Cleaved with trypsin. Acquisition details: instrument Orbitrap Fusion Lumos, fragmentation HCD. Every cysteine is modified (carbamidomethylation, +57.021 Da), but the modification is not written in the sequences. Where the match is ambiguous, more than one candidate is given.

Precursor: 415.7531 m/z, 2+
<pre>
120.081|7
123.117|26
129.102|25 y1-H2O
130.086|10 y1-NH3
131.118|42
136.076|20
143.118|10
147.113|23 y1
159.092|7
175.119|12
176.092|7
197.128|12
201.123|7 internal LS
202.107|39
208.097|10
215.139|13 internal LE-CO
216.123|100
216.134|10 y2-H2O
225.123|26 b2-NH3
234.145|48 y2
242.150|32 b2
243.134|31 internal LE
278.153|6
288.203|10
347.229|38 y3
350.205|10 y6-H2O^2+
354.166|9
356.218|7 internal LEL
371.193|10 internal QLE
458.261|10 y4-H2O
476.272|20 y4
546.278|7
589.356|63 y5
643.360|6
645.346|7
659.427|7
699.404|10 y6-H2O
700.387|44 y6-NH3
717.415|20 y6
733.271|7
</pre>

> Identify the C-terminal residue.
Lysine (K)

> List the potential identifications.
LQLELSK, probability 90%

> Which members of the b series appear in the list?
b2.

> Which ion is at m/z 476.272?
m/z 476.272 is labelled y4, which refers to the last 4 residues (ELSK), charge 1+.

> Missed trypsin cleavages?
No missed sites.

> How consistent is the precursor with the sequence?
The deviation from the calculated m/z of 415.7527 is +0.9 ppm.